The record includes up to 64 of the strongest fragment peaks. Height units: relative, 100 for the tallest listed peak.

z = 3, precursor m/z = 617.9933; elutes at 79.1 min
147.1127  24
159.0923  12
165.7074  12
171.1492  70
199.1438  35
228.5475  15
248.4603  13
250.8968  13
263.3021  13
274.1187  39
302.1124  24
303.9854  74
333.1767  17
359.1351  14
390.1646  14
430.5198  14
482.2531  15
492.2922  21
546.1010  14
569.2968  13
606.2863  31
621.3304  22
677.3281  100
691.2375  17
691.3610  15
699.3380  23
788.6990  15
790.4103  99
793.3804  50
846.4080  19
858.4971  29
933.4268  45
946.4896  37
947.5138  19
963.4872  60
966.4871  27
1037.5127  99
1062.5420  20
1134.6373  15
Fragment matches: y1+ (147.1127), y3+ (333.1767), y5+ (606.2863), y6+ (677.3281), y7+ (790.4103), y9+ (946.4896), b5+ (492.2922), b6+ (621.3304), b8+ (793.3804), b10+ (963.4872), b10++ (482.2531), b11+ (1062.5420), internal-C[Carbamidomethyl]I (274.1187)
Matches: {"VAHALEN[Deamidated]GLGVIAC[Carbamidomethyl]IGEK": 0.95}
PTMs: deamidation on N7 and carbamidomethylation on C14
Formula: C80H134N22O26S
Monoisotopic mass: 1850.9560 Da
Error: +1.1 ppm
Bond coverage: 10 of 17
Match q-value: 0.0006
Organism: Danio rerio
Measured neutral mass: 1850.958 Da

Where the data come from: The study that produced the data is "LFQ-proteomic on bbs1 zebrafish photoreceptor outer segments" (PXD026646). organism=Danio rerio. The sample: material: photoreceptor outer segments (retina); genotype: bbs1 knockout; time: adult, 5 months; extract: sucrose gradient enriched outer segments. Proteolysis: trypsin. Mass spectrometer Q Exactive HF, fragmentation HCD.